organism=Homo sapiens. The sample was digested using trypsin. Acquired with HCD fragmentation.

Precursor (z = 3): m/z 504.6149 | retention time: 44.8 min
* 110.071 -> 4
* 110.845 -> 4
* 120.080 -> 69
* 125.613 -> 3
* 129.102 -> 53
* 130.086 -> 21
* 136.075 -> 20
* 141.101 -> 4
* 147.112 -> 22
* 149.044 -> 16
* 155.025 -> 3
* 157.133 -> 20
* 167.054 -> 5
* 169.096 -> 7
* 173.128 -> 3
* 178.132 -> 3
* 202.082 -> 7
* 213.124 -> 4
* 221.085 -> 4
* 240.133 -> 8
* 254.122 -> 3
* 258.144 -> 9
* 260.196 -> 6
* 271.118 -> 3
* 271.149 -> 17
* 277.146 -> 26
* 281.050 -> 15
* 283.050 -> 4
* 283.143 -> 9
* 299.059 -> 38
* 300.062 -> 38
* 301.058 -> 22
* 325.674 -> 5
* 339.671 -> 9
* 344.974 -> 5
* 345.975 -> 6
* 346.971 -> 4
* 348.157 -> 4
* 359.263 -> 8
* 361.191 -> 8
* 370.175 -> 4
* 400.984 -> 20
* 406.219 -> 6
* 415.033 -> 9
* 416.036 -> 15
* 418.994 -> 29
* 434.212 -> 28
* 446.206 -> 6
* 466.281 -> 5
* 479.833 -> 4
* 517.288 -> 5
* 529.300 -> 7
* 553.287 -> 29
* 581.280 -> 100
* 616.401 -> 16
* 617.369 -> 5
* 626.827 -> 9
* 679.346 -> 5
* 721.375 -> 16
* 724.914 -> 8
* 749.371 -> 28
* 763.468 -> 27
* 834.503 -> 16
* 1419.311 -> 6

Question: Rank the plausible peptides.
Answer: NRYFPAFEKVLK, probability 99%

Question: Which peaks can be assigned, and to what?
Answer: 120.08 [immonium F]; 129.10 [y(1)-H2O]; 130.09 [y(1)-NH3]; 136.08 [immonium Y]; 141.10 [internal-PA-CO]; 147.11 [y(1)]; 169.10 [internal-PA]; 240.13 [internal-EK-H2O]; 254.12 [b(2)-NH3]; 258.14 [internal-EK]; 260.20 [y(2)]; 271.15 [b(2)]; 339.67 [b(5)++]; 359.26 [y(3)]; 406.22 [a(3)]; 434.21 [b(3)]; 466.28 [y(8)++]; 553.29 [a(4)]; 581.28 [b(4)]; 616.40 [y(5)]; 626.83 [b(10)++]; 721.38 [a(6)]; 749.37 [b(6)]; 763.47 [y(6)]; 834.50 [y(7)]

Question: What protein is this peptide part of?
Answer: Glutathione S-transferase A1 (GSTA1, P08263), residues 130 to 141; number of other genes with the same peptide: 2.

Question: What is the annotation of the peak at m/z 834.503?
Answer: The peak at m/z 834.503 is assigned to y(7), which represents the last 7 residues (AFEKVLK), charge 1+.